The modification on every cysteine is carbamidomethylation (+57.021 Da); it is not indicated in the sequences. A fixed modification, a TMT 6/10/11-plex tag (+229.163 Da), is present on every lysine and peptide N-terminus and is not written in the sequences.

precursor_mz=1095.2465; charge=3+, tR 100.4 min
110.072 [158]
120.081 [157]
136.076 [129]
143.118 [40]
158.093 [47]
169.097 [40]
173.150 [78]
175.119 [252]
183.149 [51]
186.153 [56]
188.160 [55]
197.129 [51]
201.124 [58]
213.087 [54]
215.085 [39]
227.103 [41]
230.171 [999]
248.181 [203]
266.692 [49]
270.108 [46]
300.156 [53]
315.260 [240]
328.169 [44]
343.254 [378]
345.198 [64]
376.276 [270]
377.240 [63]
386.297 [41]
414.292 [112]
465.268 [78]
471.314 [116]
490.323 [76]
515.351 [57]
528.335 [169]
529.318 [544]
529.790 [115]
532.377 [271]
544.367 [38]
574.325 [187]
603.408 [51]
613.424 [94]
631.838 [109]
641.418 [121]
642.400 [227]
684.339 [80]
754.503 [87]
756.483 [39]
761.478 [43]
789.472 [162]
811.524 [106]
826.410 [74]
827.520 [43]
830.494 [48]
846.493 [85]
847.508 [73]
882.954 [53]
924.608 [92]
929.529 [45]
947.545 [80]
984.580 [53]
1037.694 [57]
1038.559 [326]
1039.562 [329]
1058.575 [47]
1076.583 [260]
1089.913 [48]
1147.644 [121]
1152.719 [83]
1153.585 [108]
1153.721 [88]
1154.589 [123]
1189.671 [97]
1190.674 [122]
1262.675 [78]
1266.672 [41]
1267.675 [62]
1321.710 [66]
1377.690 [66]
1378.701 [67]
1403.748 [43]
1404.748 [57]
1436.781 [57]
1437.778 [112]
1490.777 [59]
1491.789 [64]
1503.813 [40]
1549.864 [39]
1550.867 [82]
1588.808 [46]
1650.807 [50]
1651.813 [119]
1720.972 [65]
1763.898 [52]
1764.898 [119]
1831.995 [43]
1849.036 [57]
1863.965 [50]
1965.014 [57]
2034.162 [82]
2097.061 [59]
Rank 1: LADLFGTELMTVICLDDYHSLDRK
Reliability: 99%
Modified residues: only the fixed ones | Chemical formula: C140[13C]8H237N33[15N]2O44S2 | Mass error: +4.3 ppm | Intensity explained: 53% | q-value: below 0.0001 | Precursor neutral mass: 3282.718 Da
What each peak is: 110.072 [immonium H], 120.081 [immonium F], 136.076 [immonium Y], 201.124 [internal-TV], 230.171 [whole tag], 266.692 [y2++], 300.156 [internal-ADL], 315.260 [a1], 343.254 [b1], 376.276 [y1], 386.297 [a2], 414.292 [b2], 515.351 [y2-NH3], 529.318 [b3], 532.377 [y2], 574.325 [y7++], 631.838 [y8++], 642.400 [b4], 761.478 [a5], 789.472 [b5], 830.494 [y5-NH3], 846.493 [b6], 929.529 [b7-H2O], 947.545 [b7], 984.580 [y6], 1058.575 [b8-H2O], 1076.583 [b8], 1147.644 [y7], 1189.671 [b9], 1190.674 [b9 13C], 1262.675 [y8], 1377.690 [y9], 1378.701 [y9 13C], 1403.748 [b11-H2O], 1404.748 [b11-H2O 13C], 1490.777 [y10], 1491.789 [y10 13C], 1650.807 [y11], 1763.898 [y12]

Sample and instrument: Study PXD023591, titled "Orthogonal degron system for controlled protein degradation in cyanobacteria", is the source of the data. The sample is from Synechococcus elongatus PCC 7942 = FACHB-805. Enzyme: trypsin.